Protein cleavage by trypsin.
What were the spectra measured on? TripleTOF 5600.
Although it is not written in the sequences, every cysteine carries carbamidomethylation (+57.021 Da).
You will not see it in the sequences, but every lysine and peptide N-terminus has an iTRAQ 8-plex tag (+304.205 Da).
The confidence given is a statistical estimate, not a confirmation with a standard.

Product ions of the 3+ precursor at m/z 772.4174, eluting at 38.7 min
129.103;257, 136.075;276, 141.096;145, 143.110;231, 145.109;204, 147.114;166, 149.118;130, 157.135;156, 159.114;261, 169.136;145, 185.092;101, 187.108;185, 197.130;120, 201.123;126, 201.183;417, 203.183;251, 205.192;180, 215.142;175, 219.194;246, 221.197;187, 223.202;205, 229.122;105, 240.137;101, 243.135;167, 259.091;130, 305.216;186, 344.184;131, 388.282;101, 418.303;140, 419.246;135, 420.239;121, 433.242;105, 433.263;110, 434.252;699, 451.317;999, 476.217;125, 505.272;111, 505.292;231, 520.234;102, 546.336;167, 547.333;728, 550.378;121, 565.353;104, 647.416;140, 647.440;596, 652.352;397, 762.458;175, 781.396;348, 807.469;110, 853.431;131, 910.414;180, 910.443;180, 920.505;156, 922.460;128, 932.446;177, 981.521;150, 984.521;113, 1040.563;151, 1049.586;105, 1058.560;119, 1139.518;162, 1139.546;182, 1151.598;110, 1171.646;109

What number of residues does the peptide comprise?
Residues: 15.

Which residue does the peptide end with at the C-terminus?
Lysine, written K.

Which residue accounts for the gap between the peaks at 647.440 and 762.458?
The two peaks differ by 115.018; this matches aspartate (D), residue mass 115.027.

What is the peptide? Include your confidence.
EAFEETQLTSLDPVK (very strong)

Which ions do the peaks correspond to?
b1 434.252; y1 451.317; b2 505.292; y2 550.378; y3 647.440; b3 652.352; y4 762.458; b4 781.396; b5 910.443; b7 1139.546

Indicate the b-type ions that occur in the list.
b1, b2, b3, b4, b5 and b7.